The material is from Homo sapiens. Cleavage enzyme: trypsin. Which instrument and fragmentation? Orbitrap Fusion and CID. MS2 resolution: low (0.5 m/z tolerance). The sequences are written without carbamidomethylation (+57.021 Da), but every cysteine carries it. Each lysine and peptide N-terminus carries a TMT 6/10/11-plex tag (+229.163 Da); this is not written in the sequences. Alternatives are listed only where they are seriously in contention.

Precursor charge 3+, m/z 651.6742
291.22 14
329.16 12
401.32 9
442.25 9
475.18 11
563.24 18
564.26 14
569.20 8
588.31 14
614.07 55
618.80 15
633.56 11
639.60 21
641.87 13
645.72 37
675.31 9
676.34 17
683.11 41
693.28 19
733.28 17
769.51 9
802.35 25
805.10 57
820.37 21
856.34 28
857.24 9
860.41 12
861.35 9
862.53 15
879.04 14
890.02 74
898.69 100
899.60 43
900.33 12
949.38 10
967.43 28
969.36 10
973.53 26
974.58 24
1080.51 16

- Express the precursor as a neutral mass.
  1952.001 Da, i.e. (m/z − 1.00728) × 3.

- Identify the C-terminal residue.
  Arginine, symbol R.

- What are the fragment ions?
  y4 2+ 291.22 | y10 2+ 639.60 | y12 2+ +FL 769.51 | y13 2+ +A 805.10 | b3 +DAF 563.24 | b4 +L 676.34 | b5 +G 733.28 | b6 +S 820.37 | b7 +F 967.43 | b8 +L 1080.51 | b13 2+ 890.02 | y5-NH3 693.28 | y6-NH3 856.34 | b6-H2O 802.35 | b7-H2O 2+ 475.18 | parent-H2O 3+ 645.72 | y6-NH3 iso1 857.24

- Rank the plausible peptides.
  DAFLGSFLYEYSRR, very high, 99%

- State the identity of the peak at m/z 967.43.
  For m/z 967.43, the assignment is b7: the first 7 residues (DAFLGSF), charge 1+.